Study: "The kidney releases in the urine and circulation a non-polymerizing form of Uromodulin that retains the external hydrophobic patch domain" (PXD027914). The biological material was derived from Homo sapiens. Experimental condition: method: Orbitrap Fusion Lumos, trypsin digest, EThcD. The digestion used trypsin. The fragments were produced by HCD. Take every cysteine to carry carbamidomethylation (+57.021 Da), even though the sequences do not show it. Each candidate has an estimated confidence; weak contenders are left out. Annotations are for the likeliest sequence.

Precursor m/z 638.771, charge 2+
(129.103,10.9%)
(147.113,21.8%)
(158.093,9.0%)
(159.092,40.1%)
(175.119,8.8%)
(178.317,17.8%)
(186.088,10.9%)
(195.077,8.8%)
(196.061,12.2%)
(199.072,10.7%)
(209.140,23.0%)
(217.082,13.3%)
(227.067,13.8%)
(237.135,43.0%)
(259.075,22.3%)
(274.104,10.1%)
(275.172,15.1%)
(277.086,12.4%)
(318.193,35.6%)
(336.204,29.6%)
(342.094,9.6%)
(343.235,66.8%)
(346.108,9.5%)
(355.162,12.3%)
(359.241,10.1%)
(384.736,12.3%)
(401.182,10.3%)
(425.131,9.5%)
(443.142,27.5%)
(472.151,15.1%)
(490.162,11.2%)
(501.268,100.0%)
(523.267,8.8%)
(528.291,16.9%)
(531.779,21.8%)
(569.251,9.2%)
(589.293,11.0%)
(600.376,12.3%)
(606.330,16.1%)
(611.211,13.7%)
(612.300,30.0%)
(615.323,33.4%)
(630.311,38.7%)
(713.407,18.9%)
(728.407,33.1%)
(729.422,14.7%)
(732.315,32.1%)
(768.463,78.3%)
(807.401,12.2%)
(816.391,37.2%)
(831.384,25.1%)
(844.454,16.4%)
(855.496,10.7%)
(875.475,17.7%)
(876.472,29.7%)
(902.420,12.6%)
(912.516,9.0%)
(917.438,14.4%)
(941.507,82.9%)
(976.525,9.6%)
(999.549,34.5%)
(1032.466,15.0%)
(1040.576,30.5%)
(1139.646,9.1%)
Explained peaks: 129.103 (y(1)-H2O) | 147.113 (y(1)) | 159.092 (Imm-W) | 217.082 (a(2)) | 227.067 (b(2)-H2O) | 275.172 (y(2)) | 342.094 (b(3)-H2O) | 355.162 (int(PEQ)) | 443.142 (b(4)-H2O) | 501.268 (y(4)) | 612.300 (y(5)-H2O) | 630.311 (y(5)) | 816.391 (y(6)) | 917.438 (y(7)) | 1032.466 (y(8))
Likeliest peptide: EDDTWEPEQK (firm, 99%)
Molecular formula: C54H77N13O23
Monoisotopic mass: 1275.5255 Da
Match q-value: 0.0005
Organism: Homo sapiens
Precursor neutral mass: 1275.527 Da
Specificity: one end was not made by the enzyme
Residues whose order the peaks leave open: E1-D2, P7-E8